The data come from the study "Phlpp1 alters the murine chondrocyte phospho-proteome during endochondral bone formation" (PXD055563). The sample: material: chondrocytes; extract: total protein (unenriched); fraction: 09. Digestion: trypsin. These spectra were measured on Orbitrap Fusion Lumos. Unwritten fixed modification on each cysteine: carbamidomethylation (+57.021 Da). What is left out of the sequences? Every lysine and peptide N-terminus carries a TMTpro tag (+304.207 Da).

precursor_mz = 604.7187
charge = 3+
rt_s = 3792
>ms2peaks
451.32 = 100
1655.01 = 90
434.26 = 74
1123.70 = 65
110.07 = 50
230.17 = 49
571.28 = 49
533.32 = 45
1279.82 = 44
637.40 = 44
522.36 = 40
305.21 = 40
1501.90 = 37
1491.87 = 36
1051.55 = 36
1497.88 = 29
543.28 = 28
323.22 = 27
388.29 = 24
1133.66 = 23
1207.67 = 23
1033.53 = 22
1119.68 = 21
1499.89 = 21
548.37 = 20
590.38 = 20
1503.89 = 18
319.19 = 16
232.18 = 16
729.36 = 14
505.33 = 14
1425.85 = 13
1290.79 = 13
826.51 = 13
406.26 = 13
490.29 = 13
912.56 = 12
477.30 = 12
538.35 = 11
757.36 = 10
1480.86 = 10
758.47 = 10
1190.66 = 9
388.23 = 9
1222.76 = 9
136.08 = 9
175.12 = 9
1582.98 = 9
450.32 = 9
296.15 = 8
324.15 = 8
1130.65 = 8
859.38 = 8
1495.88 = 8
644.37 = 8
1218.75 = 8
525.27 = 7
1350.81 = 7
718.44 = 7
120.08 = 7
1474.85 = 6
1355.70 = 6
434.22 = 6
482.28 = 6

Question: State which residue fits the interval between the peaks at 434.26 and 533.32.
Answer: Subtraction gives 99.06, which matches the residue mass of valine (V) (99.07).

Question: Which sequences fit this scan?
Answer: EVPLKDAK (prob. 99%)

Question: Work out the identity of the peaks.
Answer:
- whole tag, 305.21
- y3(2+), 319.19
- a1, 406.26
- b1, 434.26
- y1, 451.32
- a2, 505.33
- y2, 522.36
- b2, 533.32
- int PLKD, 758.47
- y6, 1279.82
- b6, 1290.79